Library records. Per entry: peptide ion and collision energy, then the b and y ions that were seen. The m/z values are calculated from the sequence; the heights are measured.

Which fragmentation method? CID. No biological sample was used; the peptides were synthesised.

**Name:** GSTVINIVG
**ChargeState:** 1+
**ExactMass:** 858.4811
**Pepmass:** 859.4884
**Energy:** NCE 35
402.23=0.020 "y4"
458.26=0.030 "b5"
515.32=0.030 "y5"
572.30=0.070 "b6"
685.39=0.700 "b7"
715.43=0.020 "y7"
784.46=1.000 "b8"
802.47=0.020 "y8"

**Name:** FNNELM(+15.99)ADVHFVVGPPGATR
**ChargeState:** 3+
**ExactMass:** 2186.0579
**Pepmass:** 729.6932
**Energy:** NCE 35
251.14=0.020 "y5^2"
262.12=0.100 "b2"
276.17=0.030 "y2"
299.67=0.080 "y6^2"
328.18=0.020 "y7^2"
347.20=0.030 "y3"
376.16=0.020 "b3"
377.71=0.050 "y8^2"
404.23=0.030 "y4"
427.25=0.010 "y9^2"
500.78=0.030 "y10^2"
501.28=0.080 "y5"
505.20=0.130 "b4"
569.31=0.190 "y11^2"
594.26=0.110 "b10^2"
598.33=0.580 "y6"
618.85=0.570 "y12^2"
655.35=0.830 "y7"
667.80=0.260 "b11^2"
676.36=0.260 "y13^2"
711.88=0.660 "y14^2"
717.33=0.780 "b12^2"
754.42=0.730 "y8"
765.32=0.060 "b6"
766.86=0.330 "b13^2"
785.40=0.540 "y15^2"
795.37=0.270 "b14^2"
836.36=0.080 "b7"
841.94=0.760 "y16^2"
843.90=0.040 "b15^2"
853.49=0.130 "y9"
892.43=0.070 "b16^2"
906.46=0.260 "y17^2"
920.94=0.060 "b17^2"
951.39=0.220 "b8"
956.46=0.110 "b18^2"
963.48=1.000 "y18^2"
1000.56=0.100 "y10"
1006.98=0.010 "b19^2"
1020.50=0.260 "y19^2"
1050.46=0.080 "b9"
1137.62=0.020 "y11"
1187.52=0.030 "b10"
1236.68=0.010 "y12"
1589.74=0.030 "b14"

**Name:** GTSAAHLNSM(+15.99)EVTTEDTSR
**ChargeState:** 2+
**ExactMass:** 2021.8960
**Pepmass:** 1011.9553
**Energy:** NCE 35
363.20=0.312 "y3"
478.23=0.250 "y4"
525.24=0.375 "b6"
607.27=0.125 "y5"
638.33=0.625 "b7"
708.32=0.375 "y6"
752.37=0.250 "b8"
809.36=0.875 "y7"
818.37=1.000 "y14^2"
839.40=0.125 "b9"
853.89=0.375 "y15^2"
889.40=0.188 "y16^2"
908.43=0.500 "y8"
924.90=0.062 "b18^2"
932.92=0.188 "y17^2"
986.44=0.062 "b10"
1037.47=0.250 "y9"
1115.48=0.250 "b11"
1184.51=0.125 "y10"
1214.55=0.375 "b12"
1271.54=0.562 "y11"
1315.59=0.125 "b13"
1385.58=1.000 "y12"
1416.64=0.125 "b14"
1498.67=0.625 "y13"
1545.68=0.125 "b15"
1635.73=0.250 "y14"
1660.71=0.188 "b16"

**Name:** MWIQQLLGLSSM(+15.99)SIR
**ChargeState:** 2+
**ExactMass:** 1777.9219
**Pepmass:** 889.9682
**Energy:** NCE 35
318.13=0.060 "b2"
375.24=0.060 "y3"
431.21=0.050 "b3"
522.27=0.060 "y4"
559.27=0.030 "b4"
609.30=0.260 "y5"
610.84=0.020 "y11^2"
674.87=0.030 "y12^2"
687.33=0.060 "b5"
696.33=0.730 "y6"
731.41=0.040 "y13^2"
800.41=0.210 "b6"
809.42=0.190 "y7"
824.45=0.020 "y14^2"
866.44=1.000 "y8"
913.50=0.260 "b7"
970.52=0.140 "b8"
979.52=0.400 "y9"
1083.60=0.480 "b9"
1092.61=0.190 "y10"
1170.63=0.130 "b10"
1220.67=0.170 "y11"
1257.67=0.010 "b11"
1348.73=0.120 "y12"
1404.70=0.050 "b12"
1461.81=0.050 "y13"
1491.73=0.020 "b13"
1604.82=0.040 "b14"

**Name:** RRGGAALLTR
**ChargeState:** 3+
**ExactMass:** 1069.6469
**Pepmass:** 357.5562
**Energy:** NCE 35
157.11=0.030 "b2^2"
175.12=0.170 "y1"
185.62=0.020 "b3^2"
214.13=0.040 "b4^2"
249.65=0.010 "b5^2"
251.67=1.000 "y4^2"
276.17=0.060 "y2"
285.17=0.030 "b6^2"
287.19=0.020 "y5^2"
313.21=0.020 "b2"
322.71=0.010 "y6^2"
341.71=0.080 "b7^2"
351.22=0.910 "y7^2"
389.25=0.100 "y3"
398.25=0.120 "b8^2"
427.25=0.080 "b4"
448.77=0.080 "b9^2"
457.78=0.090 "y9^2"
502.33=0.040 "y4"
569.33=0.280 "b6"
573.37=0.020 "y5"

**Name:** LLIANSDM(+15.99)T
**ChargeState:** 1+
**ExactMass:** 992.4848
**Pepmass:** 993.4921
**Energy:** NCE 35
340.26=0.030 "b3"
382.13=0.040 "y3"
411.30=0.050 "b4"
469.16=0.070 "y4"
525.34=0.180 "b5"
583.20=0.370 "y5"
612.37=0.100 "b6"
654.24=1.000 "y6"
727.40=0.400 "b7"
767.32=0.630 "y7"
874.43=0.620 "b8"
880.41=0.040 "y8"

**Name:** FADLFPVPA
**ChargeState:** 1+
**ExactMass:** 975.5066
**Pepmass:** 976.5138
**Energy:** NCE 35
334.14=0.010 "b3"
383.23=0.180 "y4"
447.22=0.020 "b4"
530.30=0.160 "y5"
594.29=0.280 "b5"
643.38=0.080 "y6"
691.34=0.050 "b6"
758.41=0.060 "y7"
790.41=1.000 "b7"
887.47=0.560 "b8"

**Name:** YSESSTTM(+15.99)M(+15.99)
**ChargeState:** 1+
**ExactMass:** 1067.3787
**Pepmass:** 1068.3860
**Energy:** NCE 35
313.09=0.120 "y2"
380.15=0.040 "b3"
414.14=0.693 "y3"
467.18=0.147 "b4"
515.18=0.480 "y4"
554.21=0.027 "b5"
602.22=0.427 "y5"
655.26=0.240 "b6"
689.25=0.933 "y6"
756.30=0.253 "b7"
818.29=1.000 "y7"
903.34=0.854 "b8"
905.32=0.107 "y8"